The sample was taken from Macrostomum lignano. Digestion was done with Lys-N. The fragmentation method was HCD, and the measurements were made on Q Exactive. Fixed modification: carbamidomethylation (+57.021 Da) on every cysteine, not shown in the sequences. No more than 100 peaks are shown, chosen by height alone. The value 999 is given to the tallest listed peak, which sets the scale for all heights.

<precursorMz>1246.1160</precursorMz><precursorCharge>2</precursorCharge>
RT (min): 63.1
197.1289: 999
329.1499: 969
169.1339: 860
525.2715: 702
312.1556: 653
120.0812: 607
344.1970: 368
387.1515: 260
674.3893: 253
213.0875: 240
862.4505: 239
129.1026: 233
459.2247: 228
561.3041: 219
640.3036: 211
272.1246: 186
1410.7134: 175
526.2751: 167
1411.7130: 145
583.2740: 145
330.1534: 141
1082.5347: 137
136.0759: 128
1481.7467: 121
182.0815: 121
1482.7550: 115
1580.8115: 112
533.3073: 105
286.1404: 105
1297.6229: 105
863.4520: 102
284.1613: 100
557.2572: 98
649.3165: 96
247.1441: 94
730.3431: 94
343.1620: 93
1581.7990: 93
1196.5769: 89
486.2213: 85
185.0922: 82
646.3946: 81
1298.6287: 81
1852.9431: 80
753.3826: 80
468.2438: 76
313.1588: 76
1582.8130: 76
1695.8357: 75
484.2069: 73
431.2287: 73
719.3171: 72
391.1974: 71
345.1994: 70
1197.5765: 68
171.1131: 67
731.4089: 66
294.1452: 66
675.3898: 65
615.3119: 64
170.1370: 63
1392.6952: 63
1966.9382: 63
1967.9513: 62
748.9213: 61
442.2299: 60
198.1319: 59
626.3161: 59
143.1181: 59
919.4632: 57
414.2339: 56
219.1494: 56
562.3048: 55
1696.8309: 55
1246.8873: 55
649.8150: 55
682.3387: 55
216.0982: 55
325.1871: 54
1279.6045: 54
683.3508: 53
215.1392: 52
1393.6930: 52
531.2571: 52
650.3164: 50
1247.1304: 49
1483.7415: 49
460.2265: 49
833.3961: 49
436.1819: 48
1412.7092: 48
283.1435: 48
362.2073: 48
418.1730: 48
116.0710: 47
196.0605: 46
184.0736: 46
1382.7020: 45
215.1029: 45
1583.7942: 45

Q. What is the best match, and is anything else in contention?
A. KFDGILGMGYNTIAVDGVDPVFY (prob. 99%)

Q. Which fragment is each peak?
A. 120.0812 = imm(F) | 136.0759 = imm(Y) | 182.0815 = y1 | 272.1246 = int. VDG | 286.1404 = int. DGI | 312.1556 = int. VDP | 313.1588 = int. VDP M+1 | 329.1499 = y2 | 330.1534 = y2 M+1 | 343.1620 = int. AVDG | 344.1970 = int. PVF | 345.1994 = int. PVF M+1 | 387.1515 = int. DGVD | 391.1974 = b3 | 436.1819 = int. GYNT | 459.2247 = int. DPVF | 460.2265 = int. DPVF M+1 | 525.2715 = y4 | 526.2751 = y4 M+1 | 533.3073 = a5 | 561.3041 = b5 | 562.3048 = b5 M+1 | 640.3036 = y5 | 646.3946 = a6 | 649.3165 = b12^2+ | 649.8150 = b12^2+ M+1 | 650.3164 = b12^2+ M+2 | 674.3893 = b6 | 675.3898 = b6 M+1 | 731.4089 = b7 | 862.4505 = b8 | 863.4520 = b8 M+1 | 919.4632 = b9 | 1082.5347 = b10 | 1196.5769 = b11 | 1197.5765 = b11 M+1 | 1279.6045 = b12-18 | 1297.6229 = b12 | 1298.6287 = b12 M+1 | 1392.6952 = b13-18 | 1393.6930 = b13-18 M+1 | 1410.7134 = b13 | 1411.7130 = b13 M+1 | 1412.7092 = b13 M+2 | 1481.7467 = b14 | 1482.7550 = b14 M+1 | 1580.8115 = b15 | 1695.8357 = b16 | 1696.8309 = b16 M+1

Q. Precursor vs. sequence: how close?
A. With a calculated m/z of 1246.1143, the error comes to +1.3 ppm.